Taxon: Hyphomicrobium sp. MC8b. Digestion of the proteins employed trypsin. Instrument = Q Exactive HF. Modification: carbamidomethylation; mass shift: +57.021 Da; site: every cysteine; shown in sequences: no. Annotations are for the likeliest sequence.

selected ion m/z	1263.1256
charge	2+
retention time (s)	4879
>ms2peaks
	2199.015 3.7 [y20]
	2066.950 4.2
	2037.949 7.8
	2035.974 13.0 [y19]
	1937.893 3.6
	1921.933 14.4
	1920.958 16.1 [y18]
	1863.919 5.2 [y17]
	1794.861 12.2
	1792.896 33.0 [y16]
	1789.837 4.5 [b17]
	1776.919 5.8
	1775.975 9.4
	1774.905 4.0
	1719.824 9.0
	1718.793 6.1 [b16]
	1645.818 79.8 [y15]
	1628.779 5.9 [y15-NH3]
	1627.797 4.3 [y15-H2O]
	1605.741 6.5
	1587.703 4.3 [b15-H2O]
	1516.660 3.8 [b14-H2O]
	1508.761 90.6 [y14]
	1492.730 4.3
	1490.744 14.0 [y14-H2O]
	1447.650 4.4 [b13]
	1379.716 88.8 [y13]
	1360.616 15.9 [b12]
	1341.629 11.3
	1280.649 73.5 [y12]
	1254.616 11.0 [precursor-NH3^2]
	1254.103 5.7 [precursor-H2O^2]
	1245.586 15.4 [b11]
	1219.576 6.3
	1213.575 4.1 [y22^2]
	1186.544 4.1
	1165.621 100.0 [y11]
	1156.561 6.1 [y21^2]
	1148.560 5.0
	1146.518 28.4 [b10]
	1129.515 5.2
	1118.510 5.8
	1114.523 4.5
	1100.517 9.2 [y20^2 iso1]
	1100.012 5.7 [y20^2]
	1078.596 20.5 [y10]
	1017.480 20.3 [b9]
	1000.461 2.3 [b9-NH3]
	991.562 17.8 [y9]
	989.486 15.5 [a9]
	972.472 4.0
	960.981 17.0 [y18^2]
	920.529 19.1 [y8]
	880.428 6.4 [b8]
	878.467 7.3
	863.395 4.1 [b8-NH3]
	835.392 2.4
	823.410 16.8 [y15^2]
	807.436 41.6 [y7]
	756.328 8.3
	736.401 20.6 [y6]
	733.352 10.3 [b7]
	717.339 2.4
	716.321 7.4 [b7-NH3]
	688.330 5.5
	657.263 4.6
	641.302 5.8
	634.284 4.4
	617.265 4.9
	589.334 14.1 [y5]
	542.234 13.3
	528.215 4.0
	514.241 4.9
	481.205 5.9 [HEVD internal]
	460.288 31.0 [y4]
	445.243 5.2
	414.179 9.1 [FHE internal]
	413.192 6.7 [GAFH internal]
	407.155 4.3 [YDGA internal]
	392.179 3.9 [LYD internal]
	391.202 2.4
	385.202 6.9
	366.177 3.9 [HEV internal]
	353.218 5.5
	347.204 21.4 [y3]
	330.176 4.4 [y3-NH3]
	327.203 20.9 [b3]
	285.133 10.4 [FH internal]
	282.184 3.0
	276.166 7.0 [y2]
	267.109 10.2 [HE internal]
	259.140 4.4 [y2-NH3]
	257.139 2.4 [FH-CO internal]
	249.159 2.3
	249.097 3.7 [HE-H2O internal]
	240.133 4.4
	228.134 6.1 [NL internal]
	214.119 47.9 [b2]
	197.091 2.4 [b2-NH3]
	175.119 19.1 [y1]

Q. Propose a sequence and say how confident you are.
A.
  VNLYDGAFHEVDSSAIAFEIATR | very high

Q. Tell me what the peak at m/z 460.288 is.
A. The ion at m/z 460.288 is y4, corresponding to the last 4 residues (IATR), charge 1+.